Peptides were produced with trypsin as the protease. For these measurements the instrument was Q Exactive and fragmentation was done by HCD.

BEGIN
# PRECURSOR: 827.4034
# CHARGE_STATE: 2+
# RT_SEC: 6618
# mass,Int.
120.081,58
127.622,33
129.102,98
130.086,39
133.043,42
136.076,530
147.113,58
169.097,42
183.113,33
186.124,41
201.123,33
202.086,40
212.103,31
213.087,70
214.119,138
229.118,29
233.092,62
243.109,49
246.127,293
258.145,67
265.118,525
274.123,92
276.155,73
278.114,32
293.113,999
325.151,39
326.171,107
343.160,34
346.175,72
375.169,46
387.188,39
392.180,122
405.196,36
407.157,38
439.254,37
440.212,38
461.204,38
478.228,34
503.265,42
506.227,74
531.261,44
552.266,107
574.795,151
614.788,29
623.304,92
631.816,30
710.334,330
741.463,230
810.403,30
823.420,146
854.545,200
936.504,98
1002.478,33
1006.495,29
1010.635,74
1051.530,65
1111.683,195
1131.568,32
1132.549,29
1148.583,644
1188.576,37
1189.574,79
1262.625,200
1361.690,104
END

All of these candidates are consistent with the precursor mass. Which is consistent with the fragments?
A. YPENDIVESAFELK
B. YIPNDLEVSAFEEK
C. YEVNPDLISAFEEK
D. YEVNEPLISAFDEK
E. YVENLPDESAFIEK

C
b and y ions matched to peaks: 2 for A, 7 for B, 17 for C, 10 for D and 9 for E.

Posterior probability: 99%
Annotation:
120.081: immonium F
129.102: y_1-H2O
130.086: y_1-NH3
136.076: immonium Y
147.113: y_1
183.113: internal IS-H2O
186.124: internal VN-CO
201.123: internal IS
212.103: internal NP
213.087: internal PD
214.119: internal VN
229.118: internal EV
258.145: y_2-H2O
265.118: a_2
276.155: y_2
293.113: b_2
325.151: internal EVN-H2O
326.171: internal PDL
343.160: internal EVN
387.188: y_3-H2O
392.180: b_3
405.196: y_3
439.254: internal PDLI
440.212: internal EVNP
478.228: a_4
506.227: b_4
552.266: y_4
574.795: y_10++
623.304: y_5
631.816: y_11++
710.334: y_6
823.420: y_7
936.504: y_8
1051.530: y_9
1148.583: y_10
1262.625: y_11
1361.690: y_12